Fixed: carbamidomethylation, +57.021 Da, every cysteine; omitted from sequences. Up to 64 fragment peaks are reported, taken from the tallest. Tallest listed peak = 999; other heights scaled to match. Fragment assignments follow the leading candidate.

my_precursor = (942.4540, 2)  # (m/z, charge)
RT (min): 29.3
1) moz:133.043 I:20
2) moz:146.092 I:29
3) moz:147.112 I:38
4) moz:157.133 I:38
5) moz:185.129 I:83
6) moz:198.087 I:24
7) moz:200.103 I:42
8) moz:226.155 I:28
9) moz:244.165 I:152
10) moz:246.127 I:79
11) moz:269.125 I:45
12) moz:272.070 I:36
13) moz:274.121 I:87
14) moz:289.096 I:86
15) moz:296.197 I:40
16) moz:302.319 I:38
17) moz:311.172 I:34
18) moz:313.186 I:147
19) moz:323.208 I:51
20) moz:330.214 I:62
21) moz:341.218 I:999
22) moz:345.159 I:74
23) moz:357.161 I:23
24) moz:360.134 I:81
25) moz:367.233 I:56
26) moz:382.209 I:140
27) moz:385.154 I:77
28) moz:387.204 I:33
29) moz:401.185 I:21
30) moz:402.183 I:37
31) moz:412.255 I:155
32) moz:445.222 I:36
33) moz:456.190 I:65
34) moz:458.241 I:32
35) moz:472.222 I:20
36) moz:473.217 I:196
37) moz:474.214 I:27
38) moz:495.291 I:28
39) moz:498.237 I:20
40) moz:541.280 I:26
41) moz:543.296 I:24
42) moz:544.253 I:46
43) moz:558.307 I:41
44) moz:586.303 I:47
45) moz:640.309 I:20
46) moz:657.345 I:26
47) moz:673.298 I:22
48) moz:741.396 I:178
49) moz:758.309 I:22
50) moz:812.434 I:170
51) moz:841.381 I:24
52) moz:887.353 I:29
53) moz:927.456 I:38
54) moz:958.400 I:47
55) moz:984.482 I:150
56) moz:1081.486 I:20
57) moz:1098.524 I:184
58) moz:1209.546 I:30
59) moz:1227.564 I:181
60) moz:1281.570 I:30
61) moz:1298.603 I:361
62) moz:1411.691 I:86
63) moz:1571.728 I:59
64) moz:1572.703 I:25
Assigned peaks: immonium C(cam) at 133.043 | y1 at 147.112 | a2 at 157.133 | b2 at 185.129 | int. AQ at 200.103 | y2-H2O at 226.155 | y2 at 244.165 | int. CI-CO at 246.127 | int. CI at 274.121 | int. QC at 289.096 | b3 at 313.186 | y3-H2O at 323.208 | y3 at 341.218 | int. CIA at 345.159 | int. AQC at 360.134 | int. APTM at 401.185 | int. QCI at 402.183 | y4 at 412.255 | a4 at 445.222 | b4-NH3 at 456.190 | b4 at 473.217 | int. PTMAP at 498.237 | y5 at 543.296 | a5 at 558.307 | b5 at 586.303 | b6-NH3 at 640.309 | b6 at 657.345 | y7 at 741.396 | y8 at 812.434 | y16-H2O 2+ at 841.381 | y9 at 927.456 | y10 at 984.482 | y11 at 1098.524 | y12-H2O at 1209.546 | y12 at 1227.564 | y13-NH3 at 1281.570 | y13 at 1298.603 | y14 at 1411.691 | y15 at 1571.728
Interpretation: IAQCIAENGDAPTMAPPK
Match probability: 0.99
Alternative assignments: none
Chemical formula: C79H130N22O27S2 | Calculated mass: 1882.8917 Da | Error: +0.9 ppm | Intensity explained: 81% | Order not shown by the fragments: I1-A2, P12-T13

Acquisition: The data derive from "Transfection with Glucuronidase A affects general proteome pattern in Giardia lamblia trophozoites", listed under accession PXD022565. Species: Giardia duodenalis assemblage B. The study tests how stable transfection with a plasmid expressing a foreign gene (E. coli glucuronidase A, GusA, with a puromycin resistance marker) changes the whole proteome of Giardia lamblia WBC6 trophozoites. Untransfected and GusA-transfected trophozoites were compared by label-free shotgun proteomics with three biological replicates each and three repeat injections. Sample details: strain: WBC6; material: trophozoites; genotype: wild type (untransfected); medium: modified TYI-S-33. Enzyme: trypsin. Mass spectrometer: Q Exactive HF. Fragmentation method: HCD.